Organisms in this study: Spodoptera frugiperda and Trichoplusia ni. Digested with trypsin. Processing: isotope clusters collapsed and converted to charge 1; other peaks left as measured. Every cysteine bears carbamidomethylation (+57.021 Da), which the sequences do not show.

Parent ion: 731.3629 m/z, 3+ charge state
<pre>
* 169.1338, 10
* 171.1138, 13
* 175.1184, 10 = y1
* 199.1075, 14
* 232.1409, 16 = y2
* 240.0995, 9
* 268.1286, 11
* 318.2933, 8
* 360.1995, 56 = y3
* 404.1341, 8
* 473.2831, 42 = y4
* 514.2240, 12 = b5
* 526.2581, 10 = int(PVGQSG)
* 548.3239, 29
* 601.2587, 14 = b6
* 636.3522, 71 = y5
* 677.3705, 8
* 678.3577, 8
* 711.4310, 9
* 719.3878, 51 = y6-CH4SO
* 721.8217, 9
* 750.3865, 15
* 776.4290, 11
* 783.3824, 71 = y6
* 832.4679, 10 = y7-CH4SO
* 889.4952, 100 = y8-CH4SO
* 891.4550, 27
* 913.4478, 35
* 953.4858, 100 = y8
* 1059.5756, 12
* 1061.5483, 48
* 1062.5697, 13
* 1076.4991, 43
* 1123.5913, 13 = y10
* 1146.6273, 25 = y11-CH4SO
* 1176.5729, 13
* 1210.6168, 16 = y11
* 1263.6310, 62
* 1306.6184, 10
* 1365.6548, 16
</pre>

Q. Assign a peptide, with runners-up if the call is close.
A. AAEQNSPVGQSGLGIM[Oxidation]YLQGR
Est. probability: 99%
Next best: n/a